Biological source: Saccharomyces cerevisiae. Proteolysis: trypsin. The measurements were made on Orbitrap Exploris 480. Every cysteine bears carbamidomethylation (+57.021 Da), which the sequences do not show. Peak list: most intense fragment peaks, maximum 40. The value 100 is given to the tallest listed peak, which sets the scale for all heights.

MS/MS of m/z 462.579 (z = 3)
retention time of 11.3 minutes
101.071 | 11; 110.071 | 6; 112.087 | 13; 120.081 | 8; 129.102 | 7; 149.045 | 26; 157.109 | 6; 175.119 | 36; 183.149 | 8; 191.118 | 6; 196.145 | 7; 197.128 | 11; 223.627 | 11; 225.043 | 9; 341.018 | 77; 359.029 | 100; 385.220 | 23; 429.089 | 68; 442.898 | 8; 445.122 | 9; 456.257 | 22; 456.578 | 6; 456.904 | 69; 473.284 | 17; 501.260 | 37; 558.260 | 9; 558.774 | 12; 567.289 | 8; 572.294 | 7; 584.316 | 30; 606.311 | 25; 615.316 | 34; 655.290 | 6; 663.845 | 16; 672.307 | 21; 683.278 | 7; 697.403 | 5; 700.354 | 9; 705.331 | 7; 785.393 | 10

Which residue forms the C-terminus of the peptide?
Arginine (R).

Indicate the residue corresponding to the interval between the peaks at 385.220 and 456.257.
Difference 71.037, in line with alanine (A) (residue mass 71.037).

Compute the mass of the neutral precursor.
Applying (m/z − 1.00728) × 3 yields 1384.715 Da.

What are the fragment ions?
y1	175.12
y3++	223.63
y8++	501.26
y9++	558.77
y10++	615.32
b3	385.22
b4	456.26
b5	584.32
b6	697.40
b10++	606.31
y1-H2O	157.11
y4-NH3	558.26
y5-NH3	672.31
y6-NH3	785.39
b5-NH3	567.29
parent-H2O+++	456.58
parent-NH3+++	456.90
imm Q	101.07
imm R-NH3	112.09

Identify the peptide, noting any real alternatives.
RIDAQLNERDR - 99%